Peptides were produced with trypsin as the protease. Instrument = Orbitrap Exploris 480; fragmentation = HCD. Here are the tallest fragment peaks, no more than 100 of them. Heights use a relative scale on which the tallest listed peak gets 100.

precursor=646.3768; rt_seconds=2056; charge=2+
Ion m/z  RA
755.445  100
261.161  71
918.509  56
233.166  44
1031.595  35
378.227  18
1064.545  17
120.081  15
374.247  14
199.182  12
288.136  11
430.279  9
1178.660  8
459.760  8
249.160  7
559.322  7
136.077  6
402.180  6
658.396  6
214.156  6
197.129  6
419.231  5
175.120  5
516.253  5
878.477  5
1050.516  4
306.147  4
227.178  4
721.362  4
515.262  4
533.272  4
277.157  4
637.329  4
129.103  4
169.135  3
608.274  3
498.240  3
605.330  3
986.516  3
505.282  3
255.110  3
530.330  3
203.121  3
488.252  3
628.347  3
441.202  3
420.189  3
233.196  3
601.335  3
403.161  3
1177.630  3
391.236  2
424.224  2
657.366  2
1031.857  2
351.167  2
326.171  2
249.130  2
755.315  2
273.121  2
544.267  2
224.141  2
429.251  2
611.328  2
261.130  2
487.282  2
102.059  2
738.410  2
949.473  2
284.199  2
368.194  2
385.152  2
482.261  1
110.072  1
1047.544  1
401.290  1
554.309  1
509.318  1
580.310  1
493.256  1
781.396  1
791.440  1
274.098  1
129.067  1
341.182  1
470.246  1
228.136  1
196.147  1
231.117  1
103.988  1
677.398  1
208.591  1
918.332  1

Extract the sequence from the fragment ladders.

For precursor m/z 646.3768 and charge 2+: neutral mass 1290.739 Da.

Here is the y series, read from the C-terminus and starting from water plus a proton (19.018):
y1 175.120: +156.102 = R
y(n) 430.279: +255.159 = tentatively R + V, order unknown
y(n) 559.322: +129.043 = E
y(n) 658.396: +99.074 = V
y(n) 755.445: +97.049 = P
y(n) 918.509: +163.064 = Y
y(n) 1031.595: +113.086 = L/I
y(n) 1178.660: +147.065 = F
Delta (MH+ - last y): 113.09 = L/I

b series read N-terminus first; origin at a proton (1.007):
b2 261.161: +260.154 = tentatively F + L/I, order unknown
b3 374.247: +113.086 = L/I

These singly charged ions give only part of the sequence: LFLYPVE<255.159>R. Any L could be I.

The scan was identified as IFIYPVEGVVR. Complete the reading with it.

255.159: GVV, 255.158 by calculation
The peptide's calculated mass is 1290.734 Da.

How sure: secure
Peak assignments: 120.081 (imm(F)) | 136.077 (imm(Y)) | 169.135 (int(PV-28)) | 175.120 (y1) | 197.129 (int(PV)) | 233.166 (a2) | 249.160 (int(IY-28)) | 261.161 (b2) | 277.157 (int(IY)) | 326.171 (int(PVE)) | 374.247 (b3) | 378.227 (y7^2) | 424.224 (int(FIY)) | 430.279 (y4) | 459.760 (y8^2) | 482.261 (int(PVEGV)) | 559.322 (y5) | 658.396 (y6) | 738.410 (y7-17) | 755.445 (y7) | 918.509 (y8) | 1031.595 (y9) | 1178.660 (y10)
Likely co-fragmented peptide: ILGESNFELLR, charge 2, m/z 645.86; its peaks: 227.178 (b2) | 284.199 (b3) | 401.290 (y3) | 530.330 (y4) | 677.398 (y5) | 878.477 (y7) | 1064.545 (y9) | 1177.630 (y10)